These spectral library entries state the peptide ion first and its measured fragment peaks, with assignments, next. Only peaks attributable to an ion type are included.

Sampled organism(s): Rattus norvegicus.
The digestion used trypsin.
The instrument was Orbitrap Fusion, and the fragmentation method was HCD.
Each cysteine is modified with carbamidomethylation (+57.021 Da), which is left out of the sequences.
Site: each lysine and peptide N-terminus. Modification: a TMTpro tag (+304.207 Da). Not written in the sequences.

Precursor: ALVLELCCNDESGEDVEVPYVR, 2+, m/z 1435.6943
136.08 4 immonium Y
158.09 4 y1-NH3
175.12 29 y1
233.13 7 internal PY-CO
257.16 6 y2-NH3
261.12 10 internal PY
305.21 19 intact tag
348.26 28 a1
360.19 4 internal VPY
376.25 100 b1
461.34 9 a2
489.34 100 b2
517.28 18 y4-NH3
534.30 64 y4
560.41 17 a3
588.40 78 b3
633.37 49 y5
673.49 6 a4
701.49 35 b4
762.41 5 y6
802.54 5 a5
830.53 49 b5
861.48 51 y7
943.61 14 b6
976.51 6 y8
1162.58 6 y10
1249.60 10 y11
1378.65 10 y12
Posterior probability: 0.99